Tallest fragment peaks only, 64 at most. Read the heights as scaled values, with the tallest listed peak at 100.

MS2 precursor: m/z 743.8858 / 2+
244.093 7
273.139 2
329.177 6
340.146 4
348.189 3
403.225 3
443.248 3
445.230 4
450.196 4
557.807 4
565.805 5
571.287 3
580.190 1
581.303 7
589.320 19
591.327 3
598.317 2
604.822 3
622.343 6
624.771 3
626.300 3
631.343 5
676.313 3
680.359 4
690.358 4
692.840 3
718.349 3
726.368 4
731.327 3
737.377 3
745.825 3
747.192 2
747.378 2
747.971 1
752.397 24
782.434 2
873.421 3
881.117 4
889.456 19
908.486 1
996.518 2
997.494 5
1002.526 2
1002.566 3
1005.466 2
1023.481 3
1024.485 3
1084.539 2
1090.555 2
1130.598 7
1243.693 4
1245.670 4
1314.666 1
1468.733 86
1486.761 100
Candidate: QDIQIHYVSLDR
Posterior probability: 99%
Chemical formula: C65H103N19O21
Mass error: -0.4 ppm
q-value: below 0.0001
Identified fragments: 244.09 -> b2; 329.18 -> a3; 340.15 -> b3-NH3; 403.23 -> y3; 445.23 -> y7²⁺; 565.81 -> y9²⁺; 581.30 -> b5-NH3; 589.32 -> y5; 598.32 -> b5; 622.34 -> y10²⁺; 718.35 -> b6-NH3; 752.40 -> y6; 889.46 -> y7; 997.49 -> b8; 1002.53 -> y8; 1084.54 -> b9; 1130.60 -> y9; 1243.69 -> y10; 1486.76 -> precursor

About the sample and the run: Species sampled: Flavobacterium johnsoniae. Recorded for this sample: medium: CYE medium. The protein sample was treated with trypsin for digestion. Mass spectrometer: timsTOF Pro.